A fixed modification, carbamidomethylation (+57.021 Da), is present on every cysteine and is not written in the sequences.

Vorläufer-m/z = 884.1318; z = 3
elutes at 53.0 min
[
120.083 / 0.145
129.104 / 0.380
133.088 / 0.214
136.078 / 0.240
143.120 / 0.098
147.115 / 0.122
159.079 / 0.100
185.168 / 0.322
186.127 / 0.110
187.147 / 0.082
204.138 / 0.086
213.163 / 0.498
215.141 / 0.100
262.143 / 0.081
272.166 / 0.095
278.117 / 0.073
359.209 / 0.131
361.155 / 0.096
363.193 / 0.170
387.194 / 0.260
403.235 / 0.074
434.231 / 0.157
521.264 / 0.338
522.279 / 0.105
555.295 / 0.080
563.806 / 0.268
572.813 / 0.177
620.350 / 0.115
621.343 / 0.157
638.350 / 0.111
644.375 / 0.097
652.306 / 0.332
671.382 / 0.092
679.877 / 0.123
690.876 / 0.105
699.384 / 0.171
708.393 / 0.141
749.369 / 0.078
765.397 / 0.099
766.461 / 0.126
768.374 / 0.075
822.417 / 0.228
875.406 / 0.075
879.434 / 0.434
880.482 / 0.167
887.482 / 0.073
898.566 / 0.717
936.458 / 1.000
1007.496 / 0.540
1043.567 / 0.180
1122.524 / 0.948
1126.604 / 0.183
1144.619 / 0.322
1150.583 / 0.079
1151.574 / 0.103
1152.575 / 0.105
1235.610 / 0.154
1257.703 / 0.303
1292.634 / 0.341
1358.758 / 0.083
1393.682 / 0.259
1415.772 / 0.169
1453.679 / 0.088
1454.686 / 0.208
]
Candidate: KPLGEQINYTITGIDAGGGIMSATDK
Probability: 99%
Alternatives: -
PTMs: none
Molecular formula: C114H188N30O40S
Calculated monoisotopic mass: 2649.3320 Da
Error: +15.7 ppm
Precursor neutral mass: 2649.374 Da
Ions assigned: 147.115: y1; 262.143: y2; 363.193: y3; 434.231: y4; 521.264: y5; 652.306: y6; 765.397: y7; 822.417: y8; 879.434: y9; 936.458: y10; 1007.496: y11; 1122.524: y12; 1235.610: y13; 1292.634: y14; 1393.682: y15; 766.461: b7; 1043.567: b9; 1144.619: b10; 572.813: b10++; 1257.703: b11; 1358.758: b12; 679.877: b12++; 1415.772: b13; 708.393: b13++; 129.104: y1-H2O; 1126.604: b10-H2O; 563.806: b10-H2O++; 620.350: b11-H2O++; 699.384: b13-H2O++; 159.079: internal-TG; 187.147: internal-TI-CO; 215.141: internal-TI; 272.166: internal-ITG; 278.117: internal-NY; 387.194: internal-TGID; 136.078: imm Y

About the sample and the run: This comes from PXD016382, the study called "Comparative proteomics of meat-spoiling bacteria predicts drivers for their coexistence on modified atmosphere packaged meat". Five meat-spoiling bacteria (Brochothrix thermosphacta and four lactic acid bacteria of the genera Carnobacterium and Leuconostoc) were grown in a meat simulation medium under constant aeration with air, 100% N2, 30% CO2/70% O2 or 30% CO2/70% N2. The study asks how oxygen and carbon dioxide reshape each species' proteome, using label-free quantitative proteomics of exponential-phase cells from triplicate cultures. The enzyme used for digestion was trypsin. Fragmentation by HCD; spectra measured on Q Exactive HF-X.